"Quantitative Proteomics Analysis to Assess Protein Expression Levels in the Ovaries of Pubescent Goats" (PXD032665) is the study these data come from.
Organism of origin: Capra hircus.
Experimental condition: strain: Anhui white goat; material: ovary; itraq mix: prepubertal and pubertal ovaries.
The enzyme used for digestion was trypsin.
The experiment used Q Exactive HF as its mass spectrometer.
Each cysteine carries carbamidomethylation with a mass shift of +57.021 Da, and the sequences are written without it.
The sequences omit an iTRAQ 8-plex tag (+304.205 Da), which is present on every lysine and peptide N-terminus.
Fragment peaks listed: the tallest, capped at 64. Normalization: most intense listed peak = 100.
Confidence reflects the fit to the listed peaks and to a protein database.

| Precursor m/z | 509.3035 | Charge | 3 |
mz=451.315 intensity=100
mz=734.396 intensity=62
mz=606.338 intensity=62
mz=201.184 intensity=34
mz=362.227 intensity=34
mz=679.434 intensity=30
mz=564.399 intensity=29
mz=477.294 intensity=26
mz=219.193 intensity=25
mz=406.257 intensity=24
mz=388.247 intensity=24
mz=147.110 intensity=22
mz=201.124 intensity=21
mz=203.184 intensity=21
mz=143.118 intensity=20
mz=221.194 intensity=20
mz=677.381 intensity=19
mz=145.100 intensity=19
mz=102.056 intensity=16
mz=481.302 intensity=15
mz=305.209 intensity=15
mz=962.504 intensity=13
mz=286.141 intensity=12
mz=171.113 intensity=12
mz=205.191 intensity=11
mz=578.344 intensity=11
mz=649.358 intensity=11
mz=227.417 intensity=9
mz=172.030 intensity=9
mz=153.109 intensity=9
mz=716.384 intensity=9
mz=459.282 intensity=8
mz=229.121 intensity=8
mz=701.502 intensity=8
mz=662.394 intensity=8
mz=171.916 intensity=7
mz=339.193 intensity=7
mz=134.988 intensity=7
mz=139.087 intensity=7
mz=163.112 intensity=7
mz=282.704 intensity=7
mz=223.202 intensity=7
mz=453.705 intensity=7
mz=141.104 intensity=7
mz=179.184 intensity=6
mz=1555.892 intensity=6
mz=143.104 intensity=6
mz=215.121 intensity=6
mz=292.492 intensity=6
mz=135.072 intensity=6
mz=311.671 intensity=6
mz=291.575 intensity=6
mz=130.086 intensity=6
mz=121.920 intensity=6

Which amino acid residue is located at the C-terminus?
Lysine, i.e. K.

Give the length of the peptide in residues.
9 amino acid residues.

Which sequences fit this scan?
TAEAGLDLK - firm

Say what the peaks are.
y1 = 451.315; b5 = 734.396; b3 = 606.338; y3 = 679.434; y2 = 564.399; b2 = 477.294; b1 = 406.257; y4-NH3^2 = 388.247; int(GL-CO) = 143.118; b4 = 677.381; imm(E) = 102.056; tag ion = 305.209; b7 = 962.504; int(GLD) = 286.141; int(GL) = 171.113; a3 = 578.344; b5-H2O = 716.384; b2-H2O = 459.282; y3-NH3 = 662.394; y2^2 = 282.704

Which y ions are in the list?
y1, y2 and y3.

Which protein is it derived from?
Zinc finger FYVE domain-containing protein (A0A8C2QXY2), residues 438 to 446 (other genes whose proteins hold it: 3).

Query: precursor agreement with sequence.
The m/z calculates to 509.3064, so the error is -5.6 ppm.